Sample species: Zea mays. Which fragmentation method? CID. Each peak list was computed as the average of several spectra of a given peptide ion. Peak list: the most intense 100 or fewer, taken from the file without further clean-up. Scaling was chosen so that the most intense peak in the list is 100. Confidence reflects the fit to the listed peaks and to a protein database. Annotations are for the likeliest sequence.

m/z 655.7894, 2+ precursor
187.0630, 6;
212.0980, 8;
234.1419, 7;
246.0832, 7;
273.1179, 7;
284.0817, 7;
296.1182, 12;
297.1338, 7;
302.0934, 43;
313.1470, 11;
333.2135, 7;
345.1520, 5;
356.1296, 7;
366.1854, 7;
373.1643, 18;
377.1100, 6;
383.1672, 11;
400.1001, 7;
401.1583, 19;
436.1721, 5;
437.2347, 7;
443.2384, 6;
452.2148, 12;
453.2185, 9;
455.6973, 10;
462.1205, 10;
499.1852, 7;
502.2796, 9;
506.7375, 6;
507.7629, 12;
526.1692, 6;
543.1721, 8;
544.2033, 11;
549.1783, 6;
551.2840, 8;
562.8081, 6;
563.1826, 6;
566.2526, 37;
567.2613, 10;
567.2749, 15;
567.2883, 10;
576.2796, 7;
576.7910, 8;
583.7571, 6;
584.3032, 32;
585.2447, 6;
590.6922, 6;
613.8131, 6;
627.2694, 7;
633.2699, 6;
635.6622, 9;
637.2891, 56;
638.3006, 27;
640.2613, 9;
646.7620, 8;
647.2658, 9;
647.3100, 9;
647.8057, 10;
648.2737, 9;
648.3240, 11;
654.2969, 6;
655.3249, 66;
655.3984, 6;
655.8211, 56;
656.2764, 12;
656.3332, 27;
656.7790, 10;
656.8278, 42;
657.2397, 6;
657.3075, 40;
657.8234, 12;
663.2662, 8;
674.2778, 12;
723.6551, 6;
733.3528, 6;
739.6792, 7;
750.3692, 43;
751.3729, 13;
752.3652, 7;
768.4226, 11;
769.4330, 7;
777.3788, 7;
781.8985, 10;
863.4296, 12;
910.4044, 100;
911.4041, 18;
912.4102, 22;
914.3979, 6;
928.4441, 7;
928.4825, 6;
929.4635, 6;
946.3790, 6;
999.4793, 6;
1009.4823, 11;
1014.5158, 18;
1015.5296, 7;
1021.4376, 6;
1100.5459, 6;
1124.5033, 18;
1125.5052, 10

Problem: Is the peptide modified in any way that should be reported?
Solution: Yes, the peptide carries carbamidomethylation on C5.

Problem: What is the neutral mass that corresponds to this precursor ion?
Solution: 1309.564 Da, from (m/z − 1.00728) × 2.

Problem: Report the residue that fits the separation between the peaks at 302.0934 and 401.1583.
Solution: Subtraction gives 99.0649, which matches the residue mass of valine (V) (99.0684).

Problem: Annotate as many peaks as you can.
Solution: 234.14 (y2), 452.21 (y4), 566.25 (y5), 637.29 (y6), 750.37 (y7), 910.40 (y8), 455.70 (y8++), 1009.48 (y9), 1124.50 (y10), 627.27 (y11++), 187.06 (b2), 302.09 (b3), 401.16 (b4), 674.28 (b6), 946.38 (b9), 733.35 (y7-NH3), 284.08 (b3-H2O), 543.17 (b5-H2O), 373.16 (a4), 646.76 (p-H2O++), 647.27 (p-NH3++), 273.12 (internal ANS), 345.15 (internal C[Carbamidomethyl]IA), 567.26 (y5 M+1), 638.30 (y6 M+1), 751.37 (y7 M+1), 752.37 (y7 M+2), 911.40 (y8 M+1), 1125.51 (y10 M+1)

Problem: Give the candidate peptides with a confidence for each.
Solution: GEDVC[Carbamidomethyl]IANSMSK
Certainty: 99%
Could also be: none in contention

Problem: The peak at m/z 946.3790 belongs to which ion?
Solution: That peak, m/z 946.3790, is b9: the first 9 residues (GEDVCIANS), charge 1+.

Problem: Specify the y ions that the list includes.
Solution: y2, y4, y5, y6, y7, y8, y9, y10 and y11.

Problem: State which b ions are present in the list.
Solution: b2, b3, b4, b6 and b9.

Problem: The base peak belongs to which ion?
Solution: The peak at m/z 910.4044 belongs to y8, i.e. the last 8 residues (CIANSMSK), charge 1+.